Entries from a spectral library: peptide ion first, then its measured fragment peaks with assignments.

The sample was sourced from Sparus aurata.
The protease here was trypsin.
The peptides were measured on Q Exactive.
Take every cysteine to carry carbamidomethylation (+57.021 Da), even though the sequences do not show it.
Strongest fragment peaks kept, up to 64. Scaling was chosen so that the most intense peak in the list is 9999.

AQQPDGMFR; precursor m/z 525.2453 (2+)
850.380 [839] = y7, 838.459 [1166], 808.389 [585],
789.386 [678], 761.393 [559], 725.390 [557],
722.324 [3349] = y6, 703.342 [600], 695.307 [596],
690.319 [788], 604.277 [964], 543.287 [817],
540.279 [937], 510.247 [1753] = y4, 492.793 [3215],
457.209 [1086], 439.732 [1327], 419.732 [676],
416.690 [978] = y7-H2O^2+, 393.211 [600], 345.664 [625],
327.128 [1673], 311.134 [583] = b3-NH3, 309.118 [2204],
294.146 [1391], 260.195 [1132], 230.148 [794],
215.138 [1186], 201.122 [1177], 200.102 [2551] = b2,
199.070 [731], 197.127 [787], 189.086 [527],
187.143 [516], 186.123 [2142], 183.112 [1180],
183.075 [1344] = b2-NH3, 181.096 [623], 175.118 [2335] = y1,
173.128 [707], 171.148 [548], 171.112 [539],
171.076 [958], 169.133 [937], 169.096 [544],
159.091 [648], 147.112 [4470], 136.075 [1643],
130.086 [2182], 129.102 [4902], 129.065 [849],
126.054 [548], 120.080 [3139] = Imm-F, 115.086 [538],
110.071 [1938], 104.053 [1025] = Imm-M, 102.055 [2297],
101.071 [4824] = Imm-Q, 89.071 [1765], 88.039 [606] = Imm-D,
86.097 [9999], 84.081 [3930], 84.045 [3471] = Imm-Q-NH3,
74.060 [953]
ID confidence: 0.99

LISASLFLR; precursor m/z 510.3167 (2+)
906.532 [124] = y8, 820.487 [160], 793.452 [2491] = y7,
721.418 [169], 712.396 [308], 706.419 [245] = y6,
635.380 [337] = y5, 615.344 [141], 435.270 [246] = y3,
356.701 [207], 341.181 [126], 296.195 [124] = b3-H2O,
288.202 [154] = y2, 258.144 [121], 247.143 [186],
245.127 [184], 244.164 [363], 233.164 [154],
228.133 [135], 227.174 [656] = b2, 217.133 [278],
215.138 [168], 207.112 [228], 201.122 [803] = internal IS,
200.138 [142], 199.179 [2988] = a2, 197.128 [191],
187.143 [297], 185.164 [184], 183.148 [211],
175.118 [981] = y1, 173.128 [958] = internal IS-CO, 171.112 [128],
169.133 [147], 159.091 [392], 159.076 [204] = internal SA,
157.133 [195], 155.117 [120], 147.112 [871],
144.332 [124], 143.117 [179], 141.102 [147],
136.075 [1352], 131.081 [184] = internal SA-CO, 130.086 [519],
129.102 [1525], 129.065 [141], 123.044 [124],
120.080 [1881] = Imm-F, 115.086 [153], 112.087 [148] = Imm-R-NH3,
110.071 [876], 104.053 [294], 102.055 [488],
101.071 [282], 92.612 [190], 88.040 [213],
87.312 [165], 87.055 [334], 86.097 [9999] = Imm-L/I,
84.081 [1433], 84.045 [569], 74.060 [483],
72.081 [2423]
ID confidence: 0.99

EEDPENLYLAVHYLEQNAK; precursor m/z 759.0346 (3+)
1448.745 [2773] = y12, 1407.668 [2993], 1406.661 [2654],
1285.683 [3662] = y11, 1201.679 [5195], 1172.599 [4274] = y10,
1101.565 [3127] = y9, 1073.622 [2333], 1054.569 [3213],
1047.601 [2474], 1044.589 [3632], 1002.497 [8959] = y8,
976.567 [3576], 958.507 [2368], 951.490 [3252] = y16^2+,
947.455 [3686], 946.542 [2644], 919.419 [2279],
865.438 [6694] = y7, 838.441 [3208] = y14^2+, 724.878 [4594] = y12^2+,
703.836 [2829], 702.375 [3928] = y6, 678.366 [2307],
643.846 [2683] = y11^2+ isotope, 643.346 [2612] = y11^2+, 634.994 [3420] = y16^3+ isotope,
634.660 [2683] = y16^3+, 601.844 [2500], 589.293 [3108] = y5,
559.296 [6450], 522.799 [2937], 501.752 [3650] = y8^2+,
488.786 [2408], 454.227 [3325] = internal PENL, 375.164 [2773],
356.107 [3269] = b3-H2O, 341.144 [5512] = internal PEN, 259.092 [2536] = b2,
241.081 [8241] = b2-H2O, 233.127 [2356], 231.097 [5209] = a2,
230.076 [2405], 228.133 [2597], 227.101 [5366],
226.117 [3625], 213.159 [3276], 213.086 [5663],
211.143 [3015], 201.122 [4379] = y2-NH3, 200.138 [3794] = y2-H2O,
199.180 [2337], 199.107 [3349], 197.128 [3584],
195.076 [4231], 187.143 [2402], 185.164 [4445],
185.091 [3579], 183.148 [4797], 183.112 [2403],
175.118 [3921], 173.128 [9999], 169.133 [3322],
159.091 [4541]
ID confidence: 0.99

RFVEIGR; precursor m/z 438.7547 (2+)
817.454 [338], 720.399 [897] = y6, 717.446 [2225],
702.389 [294] = b6, 677.362 [263], 651.284 [652],
646.410 [1647], 645.368 [270] = b5, 575.373 [1298],
573.331 [517] = y5, 532.285 [1082] = b4, 515.258 [335] = b4-NH3,
462.290 [1519], 430.240 [2774] = p-NH3^2+, 422.238 [349],
369.211 [428], 361.242 [848], 345.223 [776] = y3,
301.149 [371], 298.174 [518], 260.195 [896],
259.154 [469], 256.164 [298], 245.127 [242],
230.112 [1842], 217.133 [306], 215.138 [393],
215.113 [587] = y2-NH3, 199.179 [630], 199.143 [320],
197.127 [326], 187.143 [287], 185.127 [280],
185.091 [890], 175.118 [1582] = y1, 173.091 [278],
171.148 [929], 159.076 [7028], 158.092 [777] = y1-NH3,
157.107 [618] = y1-H2O, 147.112 [1511], 143.117 [279],
143.081 [1027], 140.081 [248], 136.075 [519],
131.081 [9999], 130.097 [248], 130.086 [826],
129.102 [2282], 120.080 [618] = Imm-F, 116.070 [309],
115.086 [1705], 112.087 [933] = Imm-R-NH3, 110.071 [697],
104.053 [445], 102.055 [505] = Imm-E, 101.071 [314],
87.055 [1062], 86.097 [6507] = Imm-L/I, 84.081 [1537],
84.045 [465] = Imm-E-H2O, 74.060 [307], 72.081 [2451] = Imm-V,
70.065 [2877]
ID confidence: 0.99